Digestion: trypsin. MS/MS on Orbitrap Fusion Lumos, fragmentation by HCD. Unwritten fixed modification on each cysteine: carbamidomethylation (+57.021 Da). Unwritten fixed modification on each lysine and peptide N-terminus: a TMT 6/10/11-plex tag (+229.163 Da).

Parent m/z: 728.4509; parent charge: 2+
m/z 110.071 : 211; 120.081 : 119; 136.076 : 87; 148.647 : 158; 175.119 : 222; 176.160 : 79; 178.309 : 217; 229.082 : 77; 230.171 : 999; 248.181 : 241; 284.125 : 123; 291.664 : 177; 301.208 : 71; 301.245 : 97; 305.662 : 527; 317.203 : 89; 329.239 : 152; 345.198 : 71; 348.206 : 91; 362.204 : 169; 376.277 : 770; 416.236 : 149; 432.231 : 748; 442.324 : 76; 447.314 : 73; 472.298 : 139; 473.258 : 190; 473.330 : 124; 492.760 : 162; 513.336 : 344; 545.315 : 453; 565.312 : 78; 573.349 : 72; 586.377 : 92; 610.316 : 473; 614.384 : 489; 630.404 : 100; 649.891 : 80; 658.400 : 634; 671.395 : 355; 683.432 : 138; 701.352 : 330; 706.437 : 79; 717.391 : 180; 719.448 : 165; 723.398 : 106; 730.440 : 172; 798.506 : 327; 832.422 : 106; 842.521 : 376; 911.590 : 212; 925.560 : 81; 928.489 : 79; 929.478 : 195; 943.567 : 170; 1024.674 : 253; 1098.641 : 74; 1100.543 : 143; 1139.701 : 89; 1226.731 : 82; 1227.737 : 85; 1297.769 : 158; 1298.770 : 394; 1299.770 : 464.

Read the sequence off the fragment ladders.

The neutral mass of the precursor (m/z 728.4509, 2+) is 1454.887 Da.

y series read C-terminus first; origin at water plus a proton (19.018):
y1 376.277: +357.259 = K(+229.16)
y2 513.336: +137.059 = H
y3 614.384: +101.048 = T
y5 798.506: +184.122 = tentatively A + L/I, order unknown
y6 911.590: +113.084 = L/I
y7 1024.674: +113.084 = L/I
y8 1139.701: +115.027 = D
Delta (MH+ - last y): 316.19 = S with the terminal +229.16

b series, N-terminal end first, starting from the mass of a proton (1.007):
b1 317.203: +316.196 = S with the terminal +229.16
b2 432.231: +115.028 = D
b3 545.315: +113.084 = L/I
b4 658.400: +113.085 = L/I
b6 842.521: +184.121 = tentatively A + L/I, order unknown
b7 943.567: +101.046 = T
Gap between the last b ion and the whole peptide (MH+, less water): 494.32 = tentatively H + K(+229.16), order unknown

The steps fix SDLL{184.121}THK, where a mass stands for residues that they leave open. Mass does not tell L from I, so L stands for either.

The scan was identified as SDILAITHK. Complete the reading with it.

Gap 184.121 -> AI (184.121)
Its calculated mass is 1454.886 Da, and the precursor gives 1454.887.

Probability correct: 0.99
Annotated peaks:
- 110.071: immonium H
- 230.171: cleaved tag
- 317.203: b1
- 376.277: y1
- 432.231: b2
- 513.336: y2
- 545.315: b3
- 614.384: y3
- 630.404: a4
- 658.400: b4
- 719.448: precursor-18^2
- 798.506: y5
- 842.521: b6
- 911.590: y6
- 925.560: b7-18
- 943.567: b7
- 1024.674: y7
- 1139.701: y8